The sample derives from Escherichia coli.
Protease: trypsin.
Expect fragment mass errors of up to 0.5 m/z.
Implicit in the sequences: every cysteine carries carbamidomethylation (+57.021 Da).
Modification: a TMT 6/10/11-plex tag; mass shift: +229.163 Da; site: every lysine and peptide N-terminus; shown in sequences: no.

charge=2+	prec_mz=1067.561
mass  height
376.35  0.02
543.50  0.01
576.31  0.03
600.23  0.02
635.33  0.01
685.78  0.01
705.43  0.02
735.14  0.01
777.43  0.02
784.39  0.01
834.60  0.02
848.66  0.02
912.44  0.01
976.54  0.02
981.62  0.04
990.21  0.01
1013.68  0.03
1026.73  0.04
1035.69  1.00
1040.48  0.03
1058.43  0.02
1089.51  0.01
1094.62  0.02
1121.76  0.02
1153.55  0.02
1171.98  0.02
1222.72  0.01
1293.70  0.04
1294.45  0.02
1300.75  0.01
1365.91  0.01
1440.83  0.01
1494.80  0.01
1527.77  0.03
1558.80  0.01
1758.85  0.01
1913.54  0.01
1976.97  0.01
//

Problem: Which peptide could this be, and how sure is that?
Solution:
1. M[+15.9949]TESFAQLFEESLK | 99%

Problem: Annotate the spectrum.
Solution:
- y1, 376.35
- y3, 576.31
- y4, 705.43
- y5, 834.60
- b6, 912.44
- y6, 981.62
- b7, 1040.48
- y7, 1094.62
- b8, 1153.55
- y9, 1293.70
- y11, 1527.77
- b11, 1558.80
- b13, 1758.85

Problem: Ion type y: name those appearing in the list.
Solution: y1, y3, y4, y5, y6, y7, y9 and y11.

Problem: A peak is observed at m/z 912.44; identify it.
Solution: The ion at m/z 912.44 is b6, corresponding to the first 6 residues (MTESFA), charge 1+.

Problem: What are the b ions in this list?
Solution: b6, b7, b8, b11 and b13.